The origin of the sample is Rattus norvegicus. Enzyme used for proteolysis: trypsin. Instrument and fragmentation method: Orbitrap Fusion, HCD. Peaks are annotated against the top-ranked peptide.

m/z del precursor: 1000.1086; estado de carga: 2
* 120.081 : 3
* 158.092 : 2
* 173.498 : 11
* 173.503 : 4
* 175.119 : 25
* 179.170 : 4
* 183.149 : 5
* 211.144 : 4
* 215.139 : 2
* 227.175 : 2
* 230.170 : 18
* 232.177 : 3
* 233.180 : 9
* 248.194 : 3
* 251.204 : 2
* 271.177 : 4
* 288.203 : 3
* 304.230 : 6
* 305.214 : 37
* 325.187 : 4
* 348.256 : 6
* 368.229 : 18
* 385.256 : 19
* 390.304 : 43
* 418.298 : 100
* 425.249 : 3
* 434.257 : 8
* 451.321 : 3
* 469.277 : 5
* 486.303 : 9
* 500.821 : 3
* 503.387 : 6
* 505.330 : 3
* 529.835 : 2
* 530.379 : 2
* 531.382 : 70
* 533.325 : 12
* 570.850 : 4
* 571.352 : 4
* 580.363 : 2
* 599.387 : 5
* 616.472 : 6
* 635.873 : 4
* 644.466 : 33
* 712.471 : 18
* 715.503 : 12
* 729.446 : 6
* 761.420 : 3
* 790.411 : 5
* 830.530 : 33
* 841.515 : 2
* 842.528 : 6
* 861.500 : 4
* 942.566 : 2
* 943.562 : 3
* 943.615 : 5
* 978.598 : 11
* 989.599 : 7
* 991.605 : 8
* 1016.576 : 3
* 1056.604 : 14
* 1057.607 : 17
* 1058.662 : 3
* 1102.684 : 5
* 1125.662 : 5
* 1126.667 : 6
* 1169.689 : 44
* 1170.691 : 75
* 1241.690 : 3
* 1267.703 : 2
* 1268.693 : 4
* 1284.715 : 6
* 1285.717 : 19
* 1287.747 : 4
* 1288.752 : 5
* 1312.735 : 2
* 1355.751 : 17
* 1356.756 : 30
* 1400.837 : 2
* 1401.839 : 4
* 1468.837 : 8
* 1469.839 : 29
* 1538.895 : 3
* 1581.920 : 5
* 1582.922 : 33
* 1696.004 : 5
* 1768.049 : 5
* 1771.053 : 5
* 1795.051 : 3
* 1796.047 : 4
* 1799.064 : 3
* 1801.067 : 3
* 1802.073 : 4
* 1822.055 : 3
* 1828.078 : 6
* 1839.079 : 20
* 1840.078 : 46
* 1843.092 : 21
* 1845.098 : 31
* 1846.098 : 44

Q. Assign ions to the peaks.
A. [(418.298, "b1"), (531.382, "b2"), (1169.689, "y11"), (390.304, "a1"), (305.214, "whole tag"), (644.466, "b3"), (830.530, "b5"), (175.119, "y1"), (385.256, "y3"), (712.471, "y6"), (368.229, "y3-NH3"), (1057.607, "y10 M+1"), (1355.751, "y13"), (1056.604, "y10"), (715.503, "b4"), (486.303, "y4"), (1468.837, "y14"), (991.605, "p-NH3++"), (503.387, "a2"), (1284.715, "y12"), (616.472, "a3"), (1581.920, "y15"), (943.615, "b6"), (599.387, "y5"), (1288.752, "b10 M+1"), (469.277, "y4-NH3"), (183.149, "internal PL-CO"), (211.144, "internal PL"), (1287.747, "b10"), (271.177, "y2-NH3"), (288.203, "y2"), (227.175, "internal LL"), (841.515, "y7"), (215.139, "internal LT"), (942.566, "y8"), (1400.837, "b11"), (158.092, "y1-NH3")]

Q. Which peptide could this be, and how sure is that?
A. [+304.2071]-LLLADLGGTELLTPLR 99%

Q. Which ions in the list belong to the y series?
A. y1, y2, y3, y4, y5, y6, y7, y8, y10, y11, y12, y13, y14 and y15.

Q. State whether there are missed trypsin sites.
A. None were missed.

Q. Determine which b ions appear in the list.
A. b1, b2, b3, b4, b5, b6, b10 and b11.